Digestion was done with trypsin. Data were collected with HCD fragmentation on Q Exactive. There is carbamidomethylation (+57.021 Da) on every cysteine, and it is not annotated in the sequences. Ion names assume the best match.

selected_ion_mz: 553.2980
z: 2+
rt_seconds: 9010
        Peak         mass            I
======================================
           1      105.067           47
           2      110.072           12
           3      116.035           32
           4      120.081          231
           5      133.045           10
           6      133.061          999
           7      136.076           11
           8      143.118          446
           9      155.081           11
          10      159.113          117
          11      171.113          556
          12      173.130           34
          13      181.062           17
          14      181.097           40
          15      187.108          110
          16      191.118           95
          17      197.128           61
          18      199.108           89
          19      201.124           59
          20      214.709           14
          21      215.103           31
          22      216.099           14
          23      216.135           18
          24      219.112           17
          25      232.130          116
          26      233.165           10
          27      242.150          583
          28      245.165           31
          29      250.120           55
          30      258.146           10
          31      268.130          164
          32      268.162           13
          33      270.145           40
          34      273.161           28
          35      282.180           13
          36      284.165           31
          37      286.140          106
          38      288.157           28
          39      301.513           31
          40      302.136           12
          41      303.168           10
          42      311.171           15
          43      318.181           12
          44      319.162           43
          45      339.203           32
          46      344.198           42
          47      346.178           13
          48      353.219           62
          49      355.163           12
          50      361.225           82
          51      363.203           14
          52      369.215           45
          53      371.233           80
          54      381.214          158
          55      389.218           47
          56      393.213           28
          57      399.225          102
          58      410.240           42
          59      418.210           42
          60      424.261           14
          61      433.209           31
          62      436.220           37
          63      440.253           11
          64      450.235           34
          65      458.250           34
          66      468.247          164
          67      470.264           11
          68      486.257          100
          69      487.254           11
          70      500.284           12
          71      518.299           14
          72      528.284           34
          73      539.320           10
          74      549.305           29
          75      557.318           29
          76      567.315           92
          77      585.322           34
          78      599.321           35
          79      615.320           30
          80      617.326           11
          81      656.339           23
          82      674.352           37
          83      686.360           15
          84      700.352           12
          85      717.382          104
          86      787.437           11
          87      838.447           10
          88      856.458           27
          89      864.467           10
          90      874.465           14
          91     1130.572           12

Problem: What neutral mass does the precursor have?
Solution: 1104.581 Da, obtained as 2 × (m/z − 1.00728).

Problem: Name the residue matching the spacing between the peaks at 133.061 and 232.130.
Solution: They sit 99.069 apart, and that matches valine (V) (residue mass 99.068).

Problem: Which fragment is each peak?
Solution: 133.061 (y1) | 232.130 (y2) | 319.162 (y3) | 717.382 (y7) | 171.113 (b2) | 242.150 (b3) | 389.218 (b4) | 674.352 (b7) | 787.437 (b8) | 874.465 (b9) | 116.035 (y1-NH3) | 215.103 (y2-NH3) | 302.136 (y3-NH3) | 700.352 (y7-NH3) | 656.339 (b7-H2O) | 856.458 (b9-H2O) | 143.118 (a2) | 361.225 (a4) | 159.113 (internal SV-CO) | 173.130 (internal SI-CO) | 181.097 (internal PT-H2O) | 187.108 (internal SV) | 191.118 (internal AF-CO) | 199.108 (internal PT) | 201.124 (internal SI) | 219.112 (internal AF) | 268.130 (internal PTS-H2O) | 270.145 (internal SIS-H2O) | 286.140 (internal PTS) | 288.157 (internal SIS) | 346.178 (internal FPT) | 399.225 (internal PTSI) | 433.209 (internal FPTS) | 486.257 (internal PTSIS) | 585.322 (internal PTSISV) | 120.081 (imm. F)

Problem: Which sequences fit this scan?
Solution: GIAFPTSISVN
Confidence: 99%

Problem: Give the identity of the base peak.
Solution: m/z 133.061 is labelled y1, which refers to the last residue (N), charge 1+.

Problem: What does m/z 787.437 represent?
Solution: Assignment for m/z 787.437: b8, i.e. the first 8 residues (GIAFPTSI), charge 1+.

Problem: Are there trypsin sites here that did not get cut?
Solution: Missed cleavages: none.